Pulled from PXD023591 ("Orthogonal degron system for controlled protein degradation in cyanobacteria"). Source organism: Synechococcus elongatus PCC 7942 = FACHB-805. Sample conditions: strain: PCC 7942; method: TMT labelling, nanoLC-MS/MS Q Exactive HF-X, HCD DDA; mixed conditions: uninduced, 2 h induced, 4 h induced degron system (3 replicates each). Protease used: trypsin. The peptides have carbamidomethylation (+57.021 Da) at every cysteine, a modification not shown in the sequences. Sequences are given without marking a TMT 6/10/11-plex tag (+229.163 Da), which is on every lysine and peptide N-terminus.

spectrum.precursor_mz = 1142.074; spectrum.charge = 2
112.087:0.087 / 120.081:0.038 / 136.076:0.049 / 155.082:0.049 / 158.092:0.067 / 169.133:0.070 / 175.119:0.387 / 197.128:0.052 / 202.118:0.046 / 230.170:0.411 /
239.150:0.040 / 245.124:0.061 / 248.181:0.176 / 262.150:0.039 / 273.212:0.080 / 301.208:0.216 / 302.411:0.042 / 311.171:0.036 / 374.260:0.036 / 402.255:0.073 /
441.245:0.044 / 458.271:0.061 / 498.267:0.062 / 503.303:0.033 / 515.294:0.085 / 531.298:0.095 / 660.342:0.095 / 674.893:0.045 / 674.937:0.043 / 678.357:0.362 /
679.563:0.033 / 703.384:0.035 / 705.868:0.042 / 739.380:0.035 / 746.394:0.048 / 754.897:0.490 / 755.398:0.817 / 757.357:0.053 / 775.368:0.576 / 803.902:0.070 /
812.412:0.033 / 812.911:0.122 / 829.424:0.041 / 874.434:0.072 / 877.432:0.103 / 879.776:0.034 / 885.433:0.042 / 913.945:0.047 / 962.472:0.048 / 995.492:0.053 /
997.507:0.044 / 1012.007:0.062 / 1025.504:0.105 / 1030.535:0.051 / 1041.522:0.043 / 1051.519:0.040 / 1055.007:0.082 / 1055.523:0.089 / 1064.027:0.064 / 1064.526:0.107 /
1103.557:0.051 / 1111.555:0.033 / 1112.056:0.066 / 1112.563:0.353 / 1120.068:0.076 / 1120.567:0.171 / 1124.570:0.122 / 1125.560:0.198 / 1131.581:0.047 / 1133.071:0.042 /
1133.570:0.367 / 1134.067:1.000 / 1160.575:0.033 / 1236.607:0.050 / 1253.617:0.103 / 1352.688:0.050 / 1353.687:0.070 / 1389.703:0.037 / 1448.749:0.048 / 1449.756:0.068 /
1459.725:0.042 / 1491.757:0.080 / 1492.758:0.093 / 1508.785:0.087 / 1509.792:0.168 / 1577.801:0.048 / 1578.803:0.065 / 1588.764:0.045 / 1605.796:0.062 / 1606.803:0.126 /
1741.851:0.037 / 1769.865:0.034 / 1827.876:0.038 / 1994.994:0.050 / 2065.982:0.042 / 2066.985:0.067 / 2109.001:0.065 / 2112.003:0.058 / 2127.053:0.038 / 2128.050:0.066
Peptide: ATEEDVREVFAEYGPVSR - 99%
Calculated monoisotopic mass: 2282.1382 Da | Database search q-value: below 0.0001 | Residues whose order the peaks leave open: F10-E12, P15-V16
Marked peaks:
755.398 → y13++ iso1
775.368 → b5
754.897 → y13++
230.170 → cleaved tag
175.119 → y1
1133.570 → prec-NH3++
678.357 → y6
301.208 → b1
1124.570 → y10
1025.504 → y9
1253.617 → y11
660.342 → b4
531.298 → b3
1492.758 → y13-NH3 iso1
1508.785 → y13
112.087 → immonium R-NH3
515.294 → y5
1491.757 → y13-NH3
273.212 → a1
402.255 → b2
874.434 → b6
169.133 → PV-CO internal
803.902 → y14-NH3++
158.092 → y1-NH3
1578.803 → a12 iso1
1605.796 → b12
498.267 → y5-NH3
458.271 → y4
245.124 → y2-NH3
757.357 → b5-H2O
197.128 → PV internal
1030.535 → b7
155.082 → GP internal
136.076 → immonium Y
1577.801 → a12
1588.764 → b12-NH3
441.245 → y4-NH3
1133.071 → prec-H2O++
1459.725 → b11-NH3
262.150 → y2
120.081 → immonium F
374.260 → a2
812.412 → y14++
503.303 → a3